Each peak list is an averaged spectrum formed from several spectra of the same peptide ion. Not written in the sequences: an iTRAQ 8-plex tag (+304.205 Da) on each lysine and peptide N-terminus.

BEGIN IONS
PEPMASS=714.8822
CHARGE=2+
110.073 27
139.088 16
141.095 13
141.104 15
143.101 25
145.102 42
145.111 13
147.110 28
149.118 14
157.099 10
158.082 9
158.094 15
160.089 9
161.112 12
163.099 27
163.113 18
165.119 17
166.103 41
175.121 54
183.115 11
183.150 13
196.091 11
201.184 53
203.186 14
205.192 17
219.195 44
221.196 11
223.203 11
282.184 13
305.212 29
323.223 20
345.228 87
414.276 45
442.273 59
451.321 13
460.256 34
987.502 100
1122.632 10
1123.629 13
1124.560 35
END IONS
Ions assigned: y1 (175.121); y3 (345.228); y4 (460.256); y9 (987.502); b1 (442.273); y1-NH3 (158.094); a1 (414.276); int PIA (282.184); imm. H (110.073); intact tag (305.212)
Candidates, best first:
- HPIAMDDGLR [probable]
Modifications: only the fixed ones | Formula: C54[13C]7H101N18[15N]O18S | Calculated mass: 1427.7498 Da | Intensity explained: 44% | Stretches of unproven order: P2-D6, G8-L9

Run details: The sample material stems from Escherichia coli. Fragmentation = HCD.